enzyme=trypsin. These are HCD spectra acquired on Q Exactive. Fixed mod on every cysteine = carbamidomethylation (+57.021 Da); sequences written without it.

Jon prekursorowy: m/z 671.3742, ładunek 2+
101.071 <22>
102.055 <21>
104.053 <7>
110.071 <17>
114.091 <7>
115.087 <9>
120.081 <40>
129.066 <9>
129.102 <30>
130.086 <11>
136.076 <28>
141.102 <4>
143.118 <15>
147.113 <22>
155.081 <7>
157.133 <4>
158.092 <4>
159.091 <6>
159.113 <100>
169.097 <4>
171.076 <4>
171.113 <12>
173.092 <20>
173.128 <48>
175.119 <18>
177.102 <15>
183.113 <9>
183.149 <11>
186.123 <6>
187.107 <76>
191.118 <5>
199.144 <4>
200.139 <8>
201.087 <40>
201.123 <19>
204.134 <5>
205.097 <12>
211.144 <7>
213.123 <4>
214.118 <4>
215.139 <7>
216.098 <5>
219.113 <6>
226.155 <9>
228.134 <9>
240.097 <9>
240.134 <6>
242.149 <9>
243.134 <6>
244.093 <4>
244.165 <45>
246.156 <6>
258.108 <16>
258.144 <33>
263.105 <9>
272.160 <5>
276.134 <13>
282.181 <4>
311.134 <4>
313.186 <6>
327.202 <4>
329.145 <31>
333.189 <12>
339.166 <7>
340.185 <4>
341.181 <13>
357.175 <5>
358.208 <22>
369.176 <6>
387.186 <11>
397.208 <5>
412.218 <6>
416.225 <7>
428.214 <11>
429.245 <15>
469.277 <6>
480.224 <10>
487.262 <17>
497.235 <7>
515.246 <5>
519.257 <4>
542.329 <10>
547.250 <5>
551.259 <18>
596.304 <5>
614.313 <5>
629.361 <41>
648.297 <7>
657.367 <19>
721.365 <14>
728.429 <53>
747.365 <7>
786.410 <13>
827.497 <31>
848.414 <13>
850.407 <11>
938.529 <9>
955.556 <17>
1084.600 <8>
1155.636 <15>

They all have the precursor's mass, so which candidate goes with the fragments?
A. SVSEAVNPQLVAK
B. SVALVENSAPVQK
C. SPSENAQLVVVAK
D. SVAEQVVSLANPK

Selected: D, SVAEQVVSLANPK. Matched b and y ions per candidate: 3 for A, 7 for B, 1 for C and 16 for D.

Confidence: 99%
Peaks accounted for: a2 at 159.113, b2 at 187.107, y7 at 728.429, internal-SL-CO at 173.128, y2 at 244.165, y6 at 629.361, internal-AE at 201.087, b3 at 258.144, y8 at 827.497, internal-AEQ at 329.145, y1-H2O at 129.102, y3 at 358.208, y1 at 147.113, imm Q at 101.071, imm E at 102.055, internal-AE-CO at 173.092, internal-SL at 201.123, y9 at 955.556, internal-EQ at 258.108, y4 at 429.245, internal-VA-CO at 143.118, y11 at 1155.636, y3-NH3 at 341.181, internal-VA at 171.113, y1-NH3 at 130.086, internal-VAEQ at 428.214, b4 at 387.186, y5 at 542.329, internal-EQ-H2O at 240.097, y2-H2O at 226.155, internal-SL-H2O at 183.113, y9-NH3 at 938.529, internal-QV at 228.134, y10 at 1084.600, internal-QV-CO at 200.139, internal-EQV-H2O at 339.166, b5-H2O at 497.235, b3-H2O at 240.134, y9-H2O 2+ at 469.277, b4-H2O at 369.176, y4-NH3 at 412.218, b6 at 614.313, b5 at 515.246, internal-SLA at 272.160, internal-EQV at 357.175, b6-H2O at 596.304, internal-QVV at 327.202, internal-VV at 199.144, internal-AEQ-H2O at 311.134, b2-H2O at 169.097